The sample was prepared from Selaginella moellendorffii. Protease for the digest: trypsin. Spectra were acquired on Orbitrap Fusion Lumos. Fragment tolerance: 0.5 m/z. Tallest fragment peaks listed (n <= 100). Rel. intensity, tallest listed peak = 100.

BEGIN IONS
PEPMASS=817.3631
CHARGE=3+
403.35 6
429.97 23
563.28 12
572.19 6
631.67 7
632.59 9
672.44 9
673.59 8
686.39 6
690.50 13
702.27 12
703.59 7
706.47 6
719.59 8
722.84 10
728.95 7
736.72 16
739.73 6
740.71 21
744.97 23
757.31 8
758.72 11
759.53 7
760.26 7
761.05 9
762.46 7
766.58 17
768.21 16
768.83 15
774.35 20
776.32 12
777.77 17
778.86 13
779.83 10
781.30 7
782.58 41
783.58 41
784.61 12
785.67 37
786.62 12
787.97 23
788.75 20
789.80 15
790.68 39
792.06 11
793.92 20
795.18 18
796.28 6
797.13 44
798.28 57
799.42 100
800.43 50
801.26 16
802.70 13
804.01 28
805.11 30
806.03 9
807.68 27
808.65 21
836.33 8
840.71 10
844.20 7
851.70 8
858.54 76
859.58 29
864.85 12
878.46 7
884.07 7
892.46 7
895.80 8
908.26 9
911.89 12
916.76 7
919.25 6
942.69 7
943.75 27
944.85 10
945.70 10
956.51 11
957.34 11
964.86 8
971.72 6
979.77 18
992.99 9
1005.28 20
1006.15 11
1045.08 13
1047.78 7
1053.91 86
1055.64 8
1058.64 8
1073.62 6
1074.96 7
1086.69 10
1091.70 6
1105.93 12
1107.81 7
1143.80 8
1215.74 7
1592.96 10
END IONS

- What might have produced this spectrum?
  DDNPPPSQQQQEDLPADQGGGEK
ID confidence: 99%
Alternatives: none

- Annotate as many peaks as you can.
  1053.91 (y20^2+), 858.54 (y9), 797.13 (b14^2+), 859.58 (y9 iso1), 787.97 (b14-H2O^2+), 1005.28 (y19^2+), 736.72 (y14^2+), 690.50 (y7), 864.85 (y16^2+), 956.51 (y18^2+), 1086.69 (y11), 908.26 (y17^2+), 672.44 (y13^2+), 836.33 (b15-H2O^2+), 1215.74 (y12)

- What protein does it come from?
  alpha,alpha-trehalose-phosphate synthase (UDP-forming) (TPS2, D8T2E5), residues 97 to 119.

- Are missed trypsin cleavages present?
  Zero missed sites.

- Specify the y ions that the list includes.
  y7, y9, y11, y12, y13, y14, y16, y17, y18, y19 and y20.

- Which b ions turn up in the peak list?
  b14.